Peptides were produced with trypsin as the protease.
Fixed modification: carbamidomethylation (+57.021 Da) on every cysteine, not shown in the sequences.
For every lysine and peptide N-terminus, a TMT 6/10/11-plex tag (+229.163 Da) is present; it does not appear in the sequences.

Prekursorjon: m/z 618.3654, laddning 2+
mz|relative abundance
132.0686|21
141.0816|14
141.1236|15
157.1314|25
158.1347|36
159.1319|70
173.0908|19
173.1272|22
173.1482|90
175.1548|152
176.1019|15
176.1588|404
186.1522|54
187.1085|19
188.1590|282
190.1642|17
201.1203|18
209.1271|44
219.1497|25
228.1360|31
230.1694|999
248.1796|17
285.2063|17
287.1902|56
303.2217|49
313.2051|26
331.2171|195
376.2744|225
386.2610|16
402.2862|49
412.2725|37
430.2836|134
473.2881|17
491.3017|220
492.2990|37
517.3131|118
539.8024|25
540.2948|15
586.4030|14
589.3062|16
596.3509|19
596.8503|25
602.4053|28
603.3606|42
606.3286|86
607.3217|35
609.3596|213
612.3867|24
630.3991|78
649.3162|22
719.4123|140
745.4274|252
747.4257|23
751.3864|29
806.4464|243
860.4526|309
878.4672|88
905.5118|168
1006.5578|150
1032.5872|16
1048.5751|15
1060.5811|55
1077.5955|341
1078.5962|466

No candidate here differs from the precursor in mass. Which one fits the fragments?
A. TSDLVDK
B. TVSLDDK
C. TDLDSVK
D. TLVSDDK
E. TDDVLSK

The peptide is TVSLDDK (B).

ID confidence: firm, 99%
Peak identities: 230.1694 whole tag, 303.2217 a1, 331.2171 b1, 376.2744 y1, 402.2862 a2, 412.2725 b2-H2O, 430.2836 b2, 473.2881 y2-H2O, 491.3017 y2, 517.3131 b3, 589.3062 y3-NH3, 602.4053 a4, 606.3286 y3, 609.3596 p-H2O²⁺, 612.3867 b4-H2O, 630.3991 b4, 719.4123 y4, 745.4274 b5, 806.4464 y5, 860.4526 b6, 905.5118 y6